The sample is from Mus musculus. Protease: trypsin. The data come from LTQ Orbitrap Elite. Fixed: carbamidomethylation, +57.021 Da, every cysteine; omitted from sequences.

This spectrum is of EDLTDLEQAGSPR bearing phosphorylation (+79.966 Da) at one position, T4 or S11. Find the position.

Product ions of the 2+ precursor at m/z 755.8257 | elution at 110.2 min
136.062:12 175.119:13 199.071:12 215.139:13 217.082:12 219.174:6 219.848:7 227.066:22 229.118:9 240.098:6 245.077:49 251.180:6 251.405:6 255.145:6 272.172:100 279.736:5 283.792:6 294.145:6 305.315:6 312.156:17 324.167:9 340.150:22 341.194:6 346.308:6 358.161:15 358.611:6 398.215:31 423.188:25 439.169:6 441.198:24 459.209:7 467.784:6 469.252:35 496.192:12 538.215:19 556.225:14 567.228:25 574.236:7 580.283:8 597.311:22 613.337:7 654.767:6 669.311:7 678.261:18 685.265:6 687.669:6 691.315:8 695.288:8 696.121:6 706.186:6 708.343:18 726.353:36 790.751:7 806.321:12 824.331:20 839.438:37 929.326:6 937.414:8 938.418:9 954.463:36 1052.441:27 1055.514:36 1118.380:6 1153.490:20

ion(s): y5 at 567.228, y7 at 824.331 and y9 at 1052.441 | fits: S11 | does not fit: T4. It sits on S11: EDLTDLEQAGS(ph)PR.

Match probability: 0.99
Labelled peaks: 272.172 is y2, 245.077 is b2, 839.438 is y8-98, 954.463 is y9-98, 1055.514 is y10-98, 726.353 is y7-98, 469.252 is y5-98, 398.215 is y4-98, 1052.441 is y9, 567.228 is y5, 441.198 is b4-18, 227.066 is b2-18, 340.150 is b3-18, 597.311 is y6-98, 824.331 is y7, 1153.490 is y10, 678.261 is y6-17, 358.161 is b3, 556.225 is b5-18, 175.119 is y1, 215.139 is internal-LT, 217.082 is a2, 496.192 is y4, 806.321 is y7-18, 229.118 is internal-DL, 938.418 is y8 13C, 937.414 is y8, 695.288 is y6, 669.311 is b6-18, 459.209 is b4, 574.236 is b5, 341.194 is y3-98, 255.145 is y2-17, 439.169 is y3